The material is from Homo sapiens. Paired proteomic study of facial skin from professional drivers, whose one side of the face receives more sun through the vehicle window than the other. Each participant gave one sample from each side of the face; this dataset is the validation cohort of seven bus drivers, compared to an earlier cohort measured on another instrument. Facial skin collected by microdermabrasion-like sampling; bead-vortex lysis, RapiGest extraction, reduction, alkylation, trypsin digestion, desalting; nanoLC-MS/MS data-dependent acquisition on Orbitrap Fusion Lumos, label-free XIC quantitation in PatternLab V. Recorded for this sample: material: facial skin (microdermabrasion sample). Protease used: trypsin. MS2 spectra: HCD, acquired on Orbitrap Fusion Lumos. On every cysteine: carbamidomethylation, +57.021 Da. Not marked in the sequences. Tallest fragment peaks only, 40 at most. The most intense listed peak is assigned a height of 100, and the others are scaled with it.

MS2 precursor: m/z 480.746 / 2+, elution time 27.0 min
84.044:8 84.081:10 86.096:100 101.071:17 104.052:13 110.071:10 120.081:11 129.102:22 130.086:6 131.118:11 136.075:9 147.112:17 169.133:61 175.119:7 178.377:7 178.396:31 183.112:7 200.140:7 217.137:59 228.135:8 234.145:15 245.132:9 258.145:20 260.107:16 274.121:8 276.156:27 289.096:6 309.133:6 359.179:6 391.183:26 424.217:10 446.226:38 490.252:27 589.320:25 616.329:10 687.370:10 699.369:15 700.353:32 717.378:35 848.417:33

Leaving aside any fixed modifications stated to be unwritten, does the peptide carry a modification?
No, nothing to report.

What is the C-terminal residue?
Lysine (K).

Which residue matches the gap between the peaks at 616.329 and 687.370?
Taking the difference yields 71.041, in agreement with alanine (A), residue mass 71.037.

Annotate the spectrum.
{"147.11": "y1 +K", "234.15": "y2 +S", "446.23": "y4 +PD", "616.33": "y6 +GI", "687.37": "y7 +A", "274.12": "b2 +LC", "129.10": "y1-H2O", "130.09": "y1-NH3", "289.10": "int CAG", "84.08": "immonium K-NH3", "86.10": "immonium L/I"}

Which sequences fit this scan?
LCAGIPDSK
Confidence in the match: 0.99

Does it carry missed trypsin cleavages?
No missed cleavages.

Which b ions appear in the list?
b2.

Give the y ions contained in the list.
y1, y2, y4, y6 and y7.

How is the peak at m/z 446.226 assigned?
The m/z 446.226 peak is y4, meaning the last 4 residues (PDSK), charge 1+.